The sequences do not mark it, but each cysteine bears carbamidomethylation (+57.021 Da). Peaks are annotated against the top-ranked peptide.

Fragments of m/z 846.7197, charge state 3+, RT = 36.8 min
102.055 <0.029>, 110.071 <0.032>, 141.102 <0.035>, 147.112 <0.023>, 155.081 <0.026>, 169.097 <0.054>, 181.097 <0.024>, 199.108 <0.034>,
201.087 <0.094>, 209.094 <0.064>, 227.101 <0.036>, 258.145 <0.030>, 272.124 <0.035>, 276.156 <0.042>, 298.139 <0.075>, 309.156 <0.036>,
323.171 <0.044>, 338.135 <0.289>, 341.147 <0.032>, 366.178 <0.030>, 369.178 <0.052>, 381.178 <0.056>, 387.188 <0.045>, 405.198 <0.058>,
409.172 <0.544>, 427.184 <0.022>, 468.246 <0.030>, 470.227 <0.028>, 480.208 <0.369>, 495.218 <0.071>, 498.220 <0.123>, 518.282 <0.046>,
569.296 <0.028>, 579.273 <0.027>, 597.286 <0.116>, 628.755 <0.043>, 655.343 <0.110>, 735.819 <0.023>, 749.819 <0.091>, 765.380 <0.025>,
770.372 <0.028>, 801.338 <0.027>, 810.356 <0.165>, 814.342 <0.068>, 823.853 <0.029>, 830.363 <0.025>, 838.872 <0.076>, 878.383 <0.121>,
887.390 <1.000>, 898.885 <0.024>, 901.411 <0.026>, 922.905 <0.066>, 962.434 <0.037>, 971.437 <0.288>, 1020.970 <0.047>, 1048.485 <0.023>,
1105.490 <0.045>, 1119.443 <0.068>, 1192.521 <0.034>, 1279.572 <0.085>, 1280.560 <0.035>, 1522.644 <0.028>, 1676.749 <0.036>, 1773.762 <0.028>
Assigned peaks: y17^2 (887.390), b4-18 (409.172), b5-18 (480.208), b3-18 (338.135), y19^2 (971.437), y15^2 (810.356), b5 (498.220), y17-18^2 (878.383), b6 (597.286), y5 (655.343), internal EA (201.087), y11 (1279.572), y16^2 (838.872), internal PEA (298.139), internal DHLE (495.218), y18^2 (922.905), b2-18 (209.094), y3 (405.198), internal PA (169.097), internal PEAA (369.178), y20^2 (1020.970), y4 (518.282), y9 (1105.490), y3-18 (387.188), internal PAPG (323.171), y2 (276.156), y19-18^2 (962.434), b2 (227.101), internal PGPG (309.156), y16 (1676.749), internal PA-28 (141.102), internal EAA (272.124), a2 (199.108), y10 (1192.521), imm. H (110.071), internal PGGE (341.147), internal PEAAV (468.246), y2-18 (258.145), internal DHL (366.178), a1 (102.055), a6 (569.296), y14 (1522.644), y17 (1773.762), a5 (470.227), y6 (770.372), y15-18^2 (801.338), b6-18 (579.273), internal PG (155.081), y7 (901.411), b8 (765.380), y16-17^2 (830.363), y1 (147.112), y8 (1048.485), b4 (427.184)
Best match: EPEAAVPAPGPGGESSGFMDHLEEK
Match probability: 0.99
Mods: none
Elemental formula: C109H164N28O40S
Precursor mass error: -0.3 ppm
Matched intensity: 91%
Bond coverage: 20 of 24
Precursor neutral mass: 2537.137 Da
Order not shown by the fragments: E1-P2, E3-A4, G12-E14

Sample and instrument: Fragmentation was carried out by HCD. Source: synthetic peptides.